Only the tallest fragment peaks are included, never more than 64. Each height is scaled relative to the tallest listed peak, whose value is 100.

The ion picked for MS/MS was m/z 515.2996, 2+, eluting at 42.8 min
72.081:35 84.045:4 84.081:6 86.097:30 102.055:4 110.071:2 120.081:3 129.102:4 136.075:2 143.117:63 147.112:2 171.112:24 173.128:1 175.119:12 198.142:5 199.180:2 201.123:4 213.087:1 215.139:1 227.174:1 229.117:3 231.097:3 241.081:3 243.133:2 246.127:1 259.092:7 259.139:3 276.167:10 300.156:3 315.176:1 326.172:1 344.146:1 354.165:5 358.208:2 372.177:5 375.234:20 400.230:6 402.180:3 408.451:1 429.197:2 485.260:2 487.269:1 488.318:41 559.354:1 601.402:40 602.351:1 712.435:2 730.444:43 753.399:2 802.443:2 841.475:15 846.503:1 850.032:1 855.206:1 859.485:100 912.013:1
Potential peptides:
- AVEEILVTR - 99%
Modified residues: none
Elemental formula: C45H80N12O15
Matched intensity: 91%
Bond coverage: 7 of 8
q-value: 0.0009
From protein: Arp2/3 complex 34 kDa subunit (G4VMP1)
Taxon: Schistosoma mansoni
Precursor neutral mass: 1028.585 Da
Labelled peaks:
175.12	y1
276.17	y2
375.23	y3
488.32	y4
601.40	y5
730.44	y6
859.49	y7
171.11	b2
300.16	b3
429.20	b4
259.14	y2-NH3
358.21	y3-NH3
712.44	y6-H2O
841.48	y7-H2O
143.12	a2
173.13	int(VT-CO)
199.18	int(IL-CO)
201.12	int(VT)
215.14	int(EI-CO)
227.17	int(IL)
229.12	int(VE)
231.10	int(EE-CO)
241.08	int(EE-H2O)
243.13	int(EI)
259.09	int(EE)
354.17	int(EEI-H2O)
372.18	int(EEI)
485.26	int(EEIL)
72.08	imm V
84.05	imm E-H2O
86.10	imm L/I
102.06	imm E

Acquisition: The sample was prepared from Schistosoma mansoni. Experimental condition: material: esophageal fragment of adult worm; time: adult, 45 days after mouse infection. Cleaved with trypsin. Analysis was carried out on Q Exactive HF.